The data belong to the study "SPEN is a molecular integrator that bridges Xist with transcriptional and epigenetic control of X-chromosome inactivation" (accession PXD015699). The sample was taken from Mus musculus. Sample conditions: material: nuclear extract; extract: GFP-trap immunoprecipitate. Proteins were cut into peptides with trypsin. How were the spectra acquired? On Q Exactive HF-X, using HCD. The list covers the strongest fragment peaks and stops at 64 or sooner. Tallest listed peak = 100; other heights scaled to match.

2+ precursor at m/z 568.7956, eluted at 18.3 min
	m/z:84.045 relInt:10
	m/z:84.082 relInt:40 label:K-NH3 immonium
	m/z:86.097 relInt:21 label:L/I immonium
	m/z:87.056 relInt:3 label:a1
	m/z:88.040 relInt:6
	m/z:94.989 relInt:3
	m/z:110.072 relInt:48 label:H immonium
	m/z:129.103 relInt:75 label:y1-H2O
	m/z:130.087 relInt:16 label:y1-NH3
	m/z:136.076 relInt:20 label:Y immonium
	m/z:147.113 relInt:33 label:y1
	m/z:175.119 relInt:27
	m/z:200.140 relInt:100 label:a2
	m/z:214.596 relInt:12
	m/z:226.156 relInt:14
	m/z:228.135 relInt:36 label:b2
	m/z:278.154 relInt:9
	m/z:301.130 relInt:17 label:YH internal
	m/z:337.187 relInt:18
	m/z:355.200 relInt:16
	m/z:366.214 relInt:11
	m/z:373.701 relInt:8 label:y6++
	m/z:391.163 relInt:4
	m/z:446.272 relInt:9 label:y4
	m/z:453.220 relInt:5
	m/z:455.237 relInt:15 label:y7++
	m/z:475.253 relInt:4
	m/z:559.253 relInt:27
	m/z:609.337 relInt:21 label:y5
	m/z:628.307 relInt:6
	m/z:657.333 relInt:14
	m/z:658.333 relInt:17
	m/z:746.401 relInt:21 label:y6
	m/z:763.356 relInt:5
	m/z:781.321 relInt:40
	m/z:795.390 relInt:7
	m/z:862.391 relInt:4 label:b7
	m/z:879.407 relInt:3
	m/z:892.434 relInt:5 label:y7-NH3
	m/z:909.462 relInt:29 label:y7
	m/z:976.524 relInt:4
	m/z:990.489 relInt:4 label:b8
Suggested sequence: NIYHYGNKK (99%)
Modified residues: none; Precursor error: -0.7 ppm; Share of listed intensity explained: 67%; Bond coverage: 6 of 8; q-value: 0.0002; From protein: Lariat debranching enzyme (Dbr1, Q923B1); Residues: 179-187; Species: Mus musculus; Observed mass: 1135.577 Da